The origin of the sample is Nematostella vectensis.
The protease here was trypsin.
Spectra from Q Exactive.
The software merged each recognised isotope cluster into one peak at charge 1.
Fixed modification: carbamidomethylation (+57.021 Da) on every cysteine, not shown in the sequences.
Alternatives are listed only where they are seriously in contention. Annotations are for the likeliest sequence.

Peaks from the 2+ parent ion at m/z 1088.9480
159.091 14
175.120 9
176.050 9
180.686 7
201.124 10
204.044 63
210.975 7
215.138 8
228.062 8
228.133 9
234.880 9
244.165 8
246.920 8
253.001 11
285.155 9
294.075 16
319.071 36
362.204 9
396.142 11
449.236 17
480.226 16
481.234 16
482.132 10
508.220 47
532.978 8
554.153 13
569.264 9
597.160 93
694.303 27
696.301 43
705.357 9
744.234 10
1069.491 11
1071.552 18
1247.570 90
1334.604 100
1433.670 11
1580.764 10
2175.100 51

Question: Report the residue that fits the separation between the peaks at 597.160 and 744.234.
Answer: Gap: 147.074 | Match: phenylalanine (F) | Residue mass: 147.068

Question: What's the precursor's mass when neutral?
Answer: From (m/z − 1.00728) × 2 we get 2175.881 Da.

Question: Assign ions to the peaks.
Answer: imm(W) at 159.091; a1 at 176.050; y2-NH3 at 201.124; b1 at 204.044; b2 at 319.071; y4 at 362.204; y5 at 449.236; b3 at 482.132; b4 at 597.160; b5 at 744.234; y11 at 1247.570; y12 at 1334.604; y13 at 1433.670

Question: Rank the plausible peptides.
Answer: (+43.01)-CDYDFVSPWWDDVSSGAK (good, 90%)